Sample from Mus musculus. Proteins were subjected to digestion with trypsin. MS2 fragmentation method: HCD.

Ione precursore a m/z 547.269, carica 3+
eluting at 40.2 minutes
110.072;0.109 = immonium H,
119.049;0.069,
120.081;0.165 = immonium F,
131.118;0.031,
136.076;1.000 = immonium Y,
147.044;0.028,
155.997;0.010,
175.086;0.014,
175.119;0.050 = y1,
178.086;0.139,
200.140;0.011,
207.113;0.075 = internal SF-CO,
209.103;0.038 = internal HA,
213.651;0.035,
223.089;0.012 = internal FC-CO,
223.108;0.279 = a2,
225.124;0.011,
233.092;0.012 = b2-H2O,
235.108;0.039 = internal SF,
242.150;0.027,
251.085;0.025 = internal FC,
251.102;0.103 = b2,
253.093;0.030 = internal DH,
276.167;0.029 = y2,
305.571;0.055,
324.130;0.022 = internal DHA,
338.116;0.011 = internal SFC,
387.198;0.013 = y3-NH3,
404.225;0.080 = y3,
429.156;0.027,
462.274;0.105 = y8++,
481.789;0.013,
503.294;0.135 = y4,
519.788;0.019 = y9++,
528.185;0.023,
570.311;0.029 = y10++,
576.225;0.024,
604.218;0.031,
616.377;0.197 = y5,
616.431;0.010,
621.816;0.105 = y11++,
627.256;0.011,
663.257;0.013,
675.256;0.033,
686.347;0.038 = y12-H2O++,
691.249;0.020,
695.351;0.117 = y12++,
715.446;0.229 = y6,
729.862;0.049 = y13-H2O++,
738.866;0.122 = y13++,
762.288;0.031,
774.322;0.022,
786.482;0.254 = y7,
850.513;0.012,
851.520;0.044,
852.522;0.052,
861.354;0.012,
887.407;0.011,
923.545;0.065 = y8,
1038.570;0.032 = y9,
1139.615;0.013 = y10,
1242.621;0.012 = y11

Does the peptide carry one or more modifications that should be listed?
No reportable modification.

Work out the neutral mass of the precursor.
1638.785 Da [(m/z − 1.00728) × 3].

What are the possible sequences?
YSFCTDHAVLVQTR (prob. 0.99)

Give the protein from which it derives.
Fibronectin (Fn1, P11276), residues 398 to 411.